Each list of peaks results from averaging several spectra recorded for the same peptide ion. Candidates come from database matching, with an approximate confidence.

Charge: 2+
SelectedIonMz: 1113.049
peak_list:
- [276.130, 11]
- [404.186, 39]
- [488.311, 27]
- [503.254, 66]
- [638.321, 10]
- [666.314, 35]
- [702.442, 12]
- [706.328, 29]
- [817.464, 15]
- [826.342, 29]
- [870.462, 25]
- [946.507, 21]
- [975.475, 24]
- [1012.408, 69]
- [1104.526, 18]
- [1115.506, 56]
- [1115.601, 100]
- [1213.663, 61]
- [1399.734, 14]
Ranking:
- FQQVYC[Carbamidomethyl]GEPAVEDTISILR, probability 99%
Matched intensity: 68%
Order taken from the database: F1-Q2, G7-E8, P9-V11, T14-I15, S16-R19
Matched peaks: 488.311: y4, 702.442: y6, 817.464: y7, 946.507: y8, 1213.663: y11, 1399.734: y13, 975.475: y17(2+), 276.130: b2, 404.186: b3, 503.254: b4, 666.314: b5, 826.342: b6, 1012.408: b8, 638.321: a5, 1104.526: precursor-NH3(2+)

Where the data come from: This one is from Zea mays. Which fragmentation method? CID.